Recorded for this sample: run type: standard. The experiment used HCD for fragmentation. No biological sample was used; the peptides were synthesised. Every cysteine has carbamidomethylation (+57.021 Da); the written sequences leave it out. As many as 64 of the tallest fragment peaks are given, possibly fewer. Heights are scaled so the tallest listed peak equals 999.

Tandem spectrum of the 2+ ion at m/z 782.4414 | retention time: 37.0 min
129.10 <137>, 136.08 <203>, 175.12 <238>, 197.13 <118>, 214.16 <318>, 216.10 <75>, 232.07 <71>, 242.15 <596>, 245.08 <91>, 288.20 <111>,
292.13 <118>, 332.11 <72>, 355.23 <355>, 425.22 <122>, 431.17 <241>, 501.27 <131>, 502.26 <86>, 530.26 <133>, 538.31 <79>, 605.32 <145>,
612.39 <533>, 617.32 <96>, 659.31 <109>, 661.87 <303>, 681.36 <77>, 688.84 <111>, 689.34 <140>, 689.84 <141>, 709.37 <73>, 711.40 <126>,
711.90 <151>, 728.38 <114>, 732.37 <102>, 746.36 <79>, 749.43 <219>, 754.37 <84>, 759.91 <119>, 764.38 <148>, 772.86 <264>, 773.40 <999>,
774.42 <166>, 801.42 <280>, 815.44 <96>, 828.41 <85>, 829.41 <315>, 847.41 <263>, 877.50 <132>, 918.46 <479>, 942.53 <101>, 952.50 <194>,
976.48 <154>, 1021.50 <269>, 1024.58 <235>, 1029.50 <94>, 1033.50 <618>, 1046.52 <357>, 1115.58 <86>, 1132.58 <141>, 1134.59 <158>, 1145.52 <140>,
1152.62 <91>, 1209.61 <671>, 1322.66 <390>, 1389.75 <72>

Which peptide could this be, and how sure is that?
AAVLGQFQHPNILR, probability 99%

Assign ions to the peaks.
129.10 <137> ?, 136.08 <203> ?, 175.12 <238> y_1+, 197.13 <118> ?, 214.16 <318> a_3+, 216.10 <75> ?, 232.07 <71> ?, 242.15 <596> b_3+, 245.08 <91> ?, 288.20 <111> y_2+,
292.13 <118> ?, 332.11 <72> ?, 355.23 <355> b_4+, 425.22 <122> ?, 431.17 <241> ?, 501.27 <131> ?, 502.26 <86> ?, 530.26 <133> ?, 538.31 <79> ?, 605.32 <145> y_10++,
612.39 <533> y_5+, 617.32 <96> ?, 659.31 <109> ?, 661.87 <303> y_11++, 681.36 <77> ?, 688.84 <111> ?, 689.34 <140> ?, 689.84 <141> ?, 709.37 <73> ?, 711.40 <126> y_12++,
711.90 <151> y_12++ M+1, 728.38 <114> ?, 732.37 <102> ?, 746.36 <79> ?, 749.43 <219> y_6+, 754.37 <84> ?, 759.91 <119> ?, 764.38 <148> ?, 772.86 <264> ?, 773.40 <999> ?,
774.42 <166> ?, 801.42 <280> ?, 815.44 <96> b_8+, 828.41 <85> ?, 829.41 <315> ?, 847.41 <263> ?, 877.50 <132> y_7+, 918.46 <479> ?, 942.53 <101> ?, 952.50 <194> b_9+,
976.48 <154> ?, 1021.50 <269> ?, 1024.58 <235> y_8+, 1029.50 <94> ?, 1033.50 <618> ?, 1046.52 <357> ?, 1115.58 <86> ?, 1132.58 <141> ?, 1134.59 <158> ?, 1145.52 <140> ?,
1152.62 <91> y_9+, 1209.61 <671> ?, 1322.66 <390> ?, 1389.75 <72> b_13+

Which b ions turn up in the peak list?
b3, b4, b8, b9 and b13.

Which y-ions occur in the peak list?
y1, y2, y5, y6, y7, y8, y9, y10, y11 and y12.